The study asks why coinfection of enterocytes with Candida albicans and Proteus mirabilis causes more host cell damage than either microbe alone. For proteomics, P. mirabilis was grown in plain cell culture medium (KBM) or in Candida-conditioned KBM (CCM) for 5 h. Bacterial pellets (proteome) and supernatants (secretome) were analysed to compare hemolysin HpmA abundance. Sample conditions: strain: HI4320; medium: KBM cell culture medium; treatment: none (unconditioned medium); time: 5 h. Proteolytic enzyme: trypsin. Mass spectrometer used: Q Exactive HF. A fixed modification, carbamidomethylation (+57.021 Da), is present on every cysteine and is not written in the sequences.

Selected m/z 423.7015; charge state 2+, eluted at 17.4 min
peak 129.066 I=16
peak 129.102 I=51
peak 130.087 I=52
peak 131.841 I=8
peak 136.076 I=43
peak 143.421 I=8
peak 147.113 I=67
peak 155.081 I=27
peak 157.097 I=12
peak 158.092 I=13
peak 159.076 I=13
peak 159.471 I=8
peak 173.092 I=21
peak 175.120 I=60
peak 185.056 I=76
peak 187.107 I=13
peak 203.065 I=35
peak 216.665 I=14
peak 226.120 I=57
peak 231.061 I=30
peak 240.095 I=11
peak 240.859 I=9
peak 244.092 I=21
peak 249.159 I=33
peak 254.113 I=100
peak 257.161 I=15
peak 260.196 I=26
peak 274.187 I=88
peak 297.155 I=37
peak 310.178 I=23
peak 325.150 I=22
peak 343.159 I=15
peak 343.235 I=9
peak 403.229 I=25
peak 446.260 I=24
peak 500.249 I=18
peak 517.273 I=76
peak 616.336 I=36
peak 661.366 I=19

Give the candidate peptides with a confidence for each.
DDVNEVR (confidence 99%)

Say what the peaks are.
y1 +R 175.12, y2 +V 274.19, y3 +E 403.23, y4 +N 517.27, y5 +V 616.34, b2 +DD 231.06, y1-NH3 158.09, y2-NH3 257.16, y4-NH3 500.25, a2 203.07, VNE-H2O internal 325.15, VNE internal 343.16

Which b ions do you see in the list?
b2.

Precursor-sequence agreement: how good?
theoretical_mz=423.7012; error=+0.6 ppm.

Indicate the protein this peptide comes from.
Translation initiation factor IF-2 (infB, B4F2B9, Proteus mirabilis), residues 876 to 882.

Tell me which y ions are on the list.
y1, y2, y3, y4 and y5.